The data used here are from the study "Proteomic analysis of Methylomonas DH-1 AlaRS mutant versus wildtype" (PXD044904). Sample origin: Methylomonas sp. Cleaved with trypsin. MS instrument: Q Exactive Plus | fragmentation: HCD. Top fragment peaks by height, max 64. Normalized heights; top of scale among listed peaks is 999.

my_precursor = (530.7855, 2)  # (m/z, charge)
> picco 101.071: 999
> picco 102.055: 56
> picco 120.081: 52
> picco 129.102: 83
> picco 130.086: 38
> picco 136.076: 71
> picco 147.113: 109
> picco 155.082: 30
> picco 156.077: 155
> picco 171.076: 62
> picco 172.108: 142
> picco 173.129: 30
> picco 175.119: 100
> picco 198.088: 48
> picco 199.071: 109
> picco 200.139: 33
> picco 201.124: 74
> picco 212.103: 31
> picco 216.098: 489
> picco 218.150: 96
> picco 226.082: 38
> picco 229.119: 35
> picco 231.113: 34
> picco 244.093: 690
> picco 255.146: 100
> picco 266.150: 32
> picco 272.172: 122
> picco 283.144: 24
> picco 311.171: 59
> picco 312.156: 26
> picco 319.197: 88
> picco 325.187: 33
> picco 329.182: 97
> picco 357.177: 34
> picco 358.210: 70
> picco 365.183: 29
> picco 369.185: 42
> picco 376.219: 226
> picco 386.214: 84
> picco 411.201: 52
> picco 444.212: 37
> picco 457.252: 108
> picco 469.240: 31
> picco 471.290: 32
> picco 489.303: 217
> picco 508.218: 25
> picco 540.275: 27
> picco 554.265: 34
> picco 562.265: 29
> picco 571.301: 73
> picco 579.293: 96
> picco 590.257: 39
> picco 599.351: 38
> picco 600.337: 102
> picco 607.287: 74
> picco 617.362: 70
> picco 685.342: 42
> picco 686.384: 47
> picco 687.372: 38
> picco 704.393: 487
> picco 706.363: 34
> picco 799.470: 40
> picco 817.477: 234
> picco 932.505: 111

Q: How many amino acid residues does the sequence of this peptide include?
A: 10 residues long.

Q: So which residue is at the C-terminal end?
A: Lysine, i.e. K.

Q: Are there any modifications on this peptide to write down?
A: The answer is yes: carbamidomethylation on the N-terminus.

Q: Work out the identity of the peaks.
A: {"147.113": "y1 +K", "218.150": "y2 +A", "319.197": "y3 +T", "376.219": "y4 +G", "489.303": "y5 +L", "617.362": "y6 +Q", "704.393": "y7 +S", "817.477": "y8 +I", "932.505": "y9 +D", "244.093": "b2 +(cam)-AD", "357.177": "b3 +I", "444.212": "b4 +S", "129.102": "y1-H2O", "130.086": "y1-NH3", "200.139": "y2-H2O", "201.124": "y2-NH3", "358.210": "y4-H2O", "471.290": "y5-H2O", "599.351": "y6-H2O", "600.337": "y6-NH3", "686.384": "y7-H2O", "687.372": "y7-NH3", "799.470": "y8-H2O", "226.082": "b2-H2O", "101.071": "a1", "216.098": "a2", "329.182": "a3", "229.119": "internal DI"}

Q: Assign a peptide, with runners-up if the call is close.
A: (cam)-ADISQLGTAK (85%)